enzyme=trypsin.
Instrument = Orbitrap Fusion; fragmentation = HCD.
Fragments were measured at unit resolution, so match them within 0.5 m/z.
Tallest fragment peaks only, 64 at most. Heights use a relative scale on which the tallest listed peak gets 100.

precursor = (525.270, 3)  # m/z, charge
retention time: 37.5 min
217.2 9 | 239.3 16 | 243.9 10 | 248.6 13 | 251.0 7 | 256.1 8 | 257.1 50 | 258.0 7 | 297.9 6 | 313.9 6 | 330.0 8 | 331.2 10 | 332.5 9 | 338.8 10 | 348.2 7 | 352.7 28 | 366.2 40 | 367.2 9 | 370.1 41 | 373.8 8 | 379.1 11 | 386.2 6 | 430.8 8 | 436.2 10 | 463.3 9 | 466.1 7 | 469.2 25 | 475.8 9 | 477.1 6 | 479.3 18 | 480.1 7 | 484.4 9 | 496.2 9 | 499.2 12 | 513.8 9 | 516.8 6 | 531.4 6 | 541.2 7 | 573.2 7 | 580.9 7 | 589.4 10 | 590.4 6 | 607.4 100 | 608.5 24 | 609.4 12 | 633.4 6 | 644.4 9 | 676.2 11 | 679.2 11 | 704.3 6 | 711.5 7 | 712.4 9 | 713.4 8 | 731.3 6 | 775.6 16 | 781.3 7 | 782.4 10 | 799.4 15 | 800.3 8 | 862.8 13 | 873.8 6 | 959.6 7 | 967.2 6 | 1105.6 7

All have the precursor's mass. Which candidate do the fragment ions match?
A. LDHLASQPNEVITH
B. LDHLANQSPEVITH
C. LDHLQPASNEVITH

(C)

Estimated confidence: 0.99
Peaks accounted for:
607.4  b5
257.1  y2
370.1  y3
366.2  b3
352.7  b6(2+)
469.2  y4
608.5  b5 13C
479.3  b4
799.4  y7
782.4  y7-NH3
589.4  b5-H2O
436.2  y8(2+)
484.4  y9(2+)
367.2  b3 13C
712.4  y6
800.3  y7 13C
1105.6  b10
480.1  b4 13C
348.2  b3-H2O
704.3  b6